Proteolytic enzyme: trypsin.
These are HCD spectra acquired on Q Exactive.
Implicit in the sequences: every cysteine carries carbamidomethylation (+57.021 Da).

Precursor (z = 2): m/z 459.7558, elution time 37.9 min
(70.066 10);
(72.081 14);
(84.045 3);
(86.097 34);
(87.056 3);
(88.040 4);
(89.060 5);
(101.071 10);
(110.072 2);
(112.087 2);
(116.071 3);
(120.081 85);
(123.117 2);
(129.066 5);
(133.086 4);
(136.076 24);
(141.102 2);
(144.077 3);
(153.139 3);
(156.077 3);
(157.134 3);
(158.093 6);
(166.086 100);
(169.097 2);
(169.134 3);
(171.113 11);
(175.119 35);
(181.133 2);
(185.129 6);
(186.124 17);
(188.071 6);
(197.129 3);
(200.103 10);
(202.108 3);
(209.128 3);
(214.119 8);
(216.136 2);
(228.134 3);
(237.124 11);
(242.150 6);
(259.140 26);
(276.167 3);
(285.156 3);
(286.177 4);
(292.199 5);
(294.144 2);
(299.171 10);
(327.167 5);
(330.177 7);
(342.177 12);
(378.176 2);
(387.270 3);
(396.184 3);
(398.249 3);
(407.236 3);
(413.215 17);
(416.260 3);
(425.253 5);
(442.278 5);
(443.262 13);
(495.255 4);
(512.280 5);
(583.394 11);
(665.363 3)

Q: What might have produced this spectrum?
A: NVQAVLGAF (99%)

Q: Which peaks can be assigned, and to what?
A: 166.09 (y1+), 237.12 (y2+), 294.14 (y3+), 214.12 (b2+), 342.18 (b3+), 413.22 (b4+), 512.28 (b5+), 396.18 (b4-NH3+), 495.26 (b5-NH3+), 665.36 (b7-NH3+), 87.06 (a1+), 186.12 (a2+), 129.07 (internal GA), 171.11 (internal AV), 200.10 (internal QA), 228.13 (internal VQ), 242.15 (internal LGA), 299.17 (internal VQA), 72.08 (immonium V), 84.05 (immonium Q-NH3), 86.10 (immonium L/I), 101.07 (immonium Q), 120.08 (immonium F)

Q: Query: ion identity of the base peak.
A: The peak at m/z 166.086 is assigned to y1+, which represents the last residue (F), charge 1+.

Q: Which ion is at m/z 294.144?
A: m/z 294.144, ion y3+, the last 3 residues (GAF), charge 1+.

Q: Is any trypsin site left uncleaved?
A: None.

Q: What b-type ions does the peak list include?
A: b2, b3, b4 and b5.